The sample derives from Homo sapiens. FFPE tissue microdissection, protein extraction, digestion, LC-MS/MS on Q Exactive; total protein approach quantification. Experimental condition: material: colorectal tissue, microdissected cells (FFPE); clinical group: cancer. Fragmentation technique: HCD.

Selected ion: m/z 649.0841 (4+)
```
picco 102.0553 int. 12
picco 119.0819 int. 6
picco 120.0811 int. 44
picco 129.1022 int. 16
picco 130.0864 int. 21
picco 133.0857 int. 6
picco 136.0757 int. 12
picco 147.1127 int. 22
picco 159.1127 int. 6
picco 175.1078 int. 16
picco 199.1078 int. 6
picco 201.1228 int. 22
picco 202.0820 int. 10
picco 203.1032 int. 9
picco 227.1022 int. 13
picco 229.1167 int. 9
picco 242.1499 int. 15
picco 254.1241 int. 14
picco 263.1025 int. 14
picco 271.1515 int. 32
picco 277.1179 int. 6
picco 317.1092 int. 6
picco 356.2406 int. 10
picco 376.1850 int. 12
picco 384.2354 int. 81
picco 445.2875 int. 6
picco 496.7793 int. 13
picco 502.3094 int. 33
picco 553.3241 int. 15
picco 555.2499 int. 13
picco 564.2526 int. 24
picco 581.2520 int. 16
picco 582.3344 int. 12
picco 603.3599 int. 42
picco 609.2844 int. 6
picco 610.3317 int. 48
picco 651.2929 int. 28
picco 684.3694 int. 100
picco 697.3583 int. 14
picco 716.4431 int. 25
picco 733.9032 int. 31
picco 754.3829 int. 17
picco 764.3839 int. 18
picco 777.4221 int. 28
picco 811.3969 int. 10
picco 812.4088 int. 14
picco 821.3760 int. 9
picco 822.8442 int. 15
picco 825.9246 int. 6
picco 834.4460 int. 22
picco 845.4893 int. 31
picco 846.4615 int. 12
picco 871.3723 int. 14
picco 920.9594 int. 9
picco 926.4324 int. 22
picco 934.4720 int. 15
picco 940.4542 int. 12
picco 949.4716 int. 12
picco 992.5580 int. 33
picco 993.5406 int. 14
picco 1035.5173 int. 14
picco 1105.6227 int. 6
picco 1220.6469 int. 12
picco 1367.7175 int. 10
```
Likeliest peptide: NRIPESGGDNSVFDIFELTGAARK
Confidence: 99%
Error: +5.4 ppm | Backbone bonds with an ion: 19 of 23 | Observed mass: 2592.307 Da | Order taken from the database: N1-R2, P4-E5, A21-R23
Ions assigned: 102.06 immonium E; 120.08 immonium F; 129.10 y1-H2O; 130.09 y1-NH3; 147.11 y1; 199.11 internal-PE-CO; 201.12 internal-DI-CO; 202.08 internal-NS; 227.10 internal-PE; 229.12 internal-DI; 254.12 b2-NH3; 263.10 internal-FD; 271.15 b2; 277.12 internal-FE; 317.11 internal-DNS; 356.24 a3; 376.19 internal-FDI; 384.24 b3; 445.29 y4; 496.78 y9++; 502.31 y5; 553.32 y10++; 555.25 b11-H2O++; 564.25 b11++; 582.33 a5; 603.36 y6; 610.33 b5; 684.37 y12++; 697.36 b6; 716.44 y7; 733.90 y13++; 754.38 b7; 777.42 y14++; 811.40 b8; 825.92 y15-NH3++; 834.45 y15++; 845.49 y8; 926.43 b9; 940.45 y18-NH3++; 992.56 y9; 1105.62 y10; 1220.65 y11; 1367.72 y12